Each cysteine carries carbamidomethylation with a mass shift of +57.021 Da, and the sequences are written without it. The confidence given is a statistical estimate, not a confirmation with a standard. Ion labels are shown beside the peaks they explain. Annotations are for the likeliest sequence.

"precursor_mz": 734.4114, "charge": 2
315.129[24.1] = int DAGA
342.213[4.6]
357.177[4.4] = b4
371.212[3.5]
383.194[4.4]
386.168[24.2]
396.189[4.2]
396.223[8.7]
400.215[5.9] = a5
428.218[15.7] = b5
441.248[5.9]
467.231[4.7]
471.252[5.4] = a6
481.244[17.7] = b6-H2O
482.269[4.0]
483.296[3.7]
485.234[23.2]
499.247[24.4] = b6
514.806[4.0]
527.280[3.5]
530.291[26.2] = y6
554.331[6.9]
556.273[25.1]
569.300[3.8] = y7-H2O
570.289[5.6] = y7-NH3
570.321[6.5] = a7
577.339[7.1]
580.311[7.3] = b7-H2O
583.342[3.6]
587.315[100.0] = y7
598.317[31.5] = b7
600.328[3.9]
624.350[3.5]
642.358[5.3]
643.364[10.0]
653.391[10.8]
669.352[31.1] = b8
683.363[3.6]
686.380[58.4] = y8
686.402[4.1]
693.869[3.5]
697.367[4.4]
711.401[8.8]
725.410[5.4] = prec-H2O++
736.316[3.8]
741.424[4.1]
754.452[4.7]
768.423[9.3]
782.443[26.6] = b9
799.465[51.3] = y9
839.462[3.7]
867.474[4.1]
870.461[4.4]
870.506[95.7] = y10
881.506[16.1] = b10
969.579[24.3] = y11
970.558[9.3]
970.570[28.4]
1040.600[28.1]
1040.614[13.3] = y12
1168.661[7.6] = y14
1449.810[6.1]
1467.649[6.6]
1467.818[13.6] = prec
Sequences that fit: {"IDAGAAVALVGPSAAGK": "80%", "IDAGAAVAIVGPSAAGK": "20%"}
These differ only by I and L, which have the same mass.
Neutral mass: 1466.808 Da

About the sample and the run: Sampled organism(s): Caulobacter vibrioides NA1000. Conditions of this sample: strain: NA1000; medium: PYE. Digestion of the proteins employed trypsin. Mass spectrometer: timsTOF Pro.